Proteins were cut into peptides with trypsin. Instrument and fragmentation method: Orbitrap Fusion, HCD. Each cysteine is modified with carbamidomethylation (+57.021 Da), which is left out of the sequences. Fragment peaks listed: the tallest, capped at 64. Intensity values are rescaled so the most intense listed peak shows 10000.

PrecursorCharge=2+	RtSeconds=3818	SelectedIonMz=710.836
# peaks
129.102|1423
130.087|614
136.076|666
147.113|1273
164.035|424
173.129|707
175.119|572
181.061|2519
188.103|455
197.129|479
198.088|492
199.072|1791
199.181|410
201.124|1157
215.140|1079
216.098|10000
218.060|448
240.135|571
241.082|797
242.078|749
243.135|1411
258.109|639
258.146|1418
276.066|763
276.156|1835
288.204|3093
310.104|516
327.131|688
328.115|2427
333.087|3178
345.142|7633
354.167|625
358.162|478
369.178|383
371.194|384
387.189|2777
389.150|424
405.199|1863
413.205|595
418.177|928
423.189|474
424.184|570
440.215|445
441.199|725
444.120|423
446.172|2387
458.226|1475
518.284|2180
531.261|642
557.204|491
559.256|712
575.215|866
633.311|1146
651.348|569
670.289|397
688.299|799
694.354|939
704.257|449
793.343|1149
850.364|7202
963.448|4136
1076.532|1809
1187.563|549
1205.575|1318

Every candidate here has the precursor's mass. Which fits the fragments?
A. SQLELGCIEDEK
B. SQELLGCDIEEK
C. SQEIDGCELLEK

B; SQELLGCDIEEK.

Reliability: confident
Explained peaks: 147.113 is y1, 276.156 is y2, 405.199 is y3, 518.284 is y4, 633.311 is y5, 793.343 is y6, 850.364 is y7, 963.448 is y8, 1076.532 is y9, 1205.575 is y10, 216.098 is b2, 345.142 is b3, 458.226 is b4, 129.102 is y1-H2O, 130.087 is y1-NH3, 258.146 is y2-H2O, 387.189 is y3-H2O, 1187.563 is y10-H2O, 198.088 is b2-H2O, 199.072 is b2-NH3, 327.131 is b3-H2O, 328.115 is b3-NH3, 440.215 is b4-H2O, 441.199 is b4-NH3, 188.103 is a2, 215.140 is internal EL-CO, 218.060 is internal GC, 243.135 is internal EL, 258.109 is internal QE, 276.066 is internal CD, 333.087 is internal GCD, 358.162 is internal DIE, 371.194 is internal QEL, 389.150 is internal CDI, 446.172 is internal LGCD